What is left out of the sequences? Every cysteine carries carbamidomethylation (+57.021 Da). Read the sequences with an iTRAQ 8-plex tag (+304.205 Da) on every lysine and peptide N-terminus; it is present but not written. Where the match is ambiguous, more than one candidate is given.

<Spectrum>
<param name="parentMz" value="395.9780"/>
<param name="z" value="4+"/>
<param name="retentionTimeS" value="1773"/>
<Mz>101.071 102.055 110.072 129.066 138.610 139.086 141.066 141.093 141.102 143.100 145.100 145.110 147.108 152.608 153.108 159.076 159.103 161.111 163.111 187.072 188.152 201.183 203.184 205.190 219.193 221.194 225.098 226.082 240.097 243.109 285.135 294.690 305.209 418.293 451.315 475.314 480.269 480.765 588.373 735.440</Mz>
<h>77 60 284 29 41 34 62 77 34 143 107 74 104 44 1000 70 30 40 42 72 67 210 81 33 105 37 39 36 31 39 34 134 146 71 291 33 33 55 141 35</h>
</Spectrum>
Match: LGEQNFHK
Chance of being right: 0.99
Modified residues: only the fixed ones
Calculated monoisotopic mass: 1579.8932 Da
Error: -6.5 ppm
Explained intensity: 33%
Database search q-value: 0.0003
Source protein: Collagen alpha-2(VI) chain (COL6A2, P12110)
Location: 844-851
Taxon: Homo sapiens
Neutral mass: 1579.883 Da
Order not fixed by the main ion series: E3-N5
Peaks accounted for:
101.071 → imm Q
102.055 → imm E
110.072 → imm H
294.690 → y2++
305.209 → cleaved tag
418.293 → b1
451.315 → y1
475.314 → b2
480.765 → y5-NH3++
588.373 → y2
735.440 → y3

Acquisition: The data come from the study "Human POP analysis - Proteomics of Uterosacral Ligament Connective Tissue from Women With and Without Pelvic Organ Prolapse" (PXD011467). The sample was obtained from Homo sapiens. The sample: material: uterosacral ligament connective tissue. Proteolysis was carried out with trypsin. Measurements were performed with Q Exactive as the instrument.